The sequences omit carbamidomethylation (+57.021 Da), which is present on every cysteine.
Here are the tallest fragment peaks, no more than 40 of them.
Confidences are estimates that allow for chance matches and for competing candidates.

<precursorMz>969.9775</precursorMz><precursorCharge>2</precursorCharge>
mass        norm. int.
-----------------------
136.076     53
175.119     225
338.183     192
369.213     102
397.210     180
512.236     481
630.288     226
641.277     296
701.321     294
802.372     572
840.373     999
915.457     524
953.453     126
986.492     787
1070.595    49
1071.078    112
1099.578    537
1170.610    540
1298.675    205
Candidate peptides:
#1 [Gln->pyro-Glu]-QATLDEQALALTAYEYR, probability 0.99
Modified residues: cyclisation to pyroglutamate on the N-terminus
Chemical formula: C86H131N21O30
Intensity explained: 98%
Cleavages seen: 12 of 16
Peak assignments:
mz,ion
136.076,imm Y
175.119,y1
338.183,y2
369.213,a4
397.210,b4
512.236,b5
630.288,y4
641.277,b6
701.321,y5
802.372,y6
840.373,b8
915.457,y7
953.453,b9
986.492,y8
1099.578,y9
1170.610,y10
1298.675,y11

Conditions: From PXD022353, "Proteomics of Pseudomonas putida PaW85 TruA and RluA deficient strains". Sample species: Pseudomonas putida KT2440. Recorded for this sample: strain: PaW85 (KT2440 isogenic); material: whole cells; genotype: truA deletion; medium: M9 glucose + casamino acids; time: mid-log phase. Protein digestion was performed with trypsin. MS instrument: LTQ Orbitrap XL.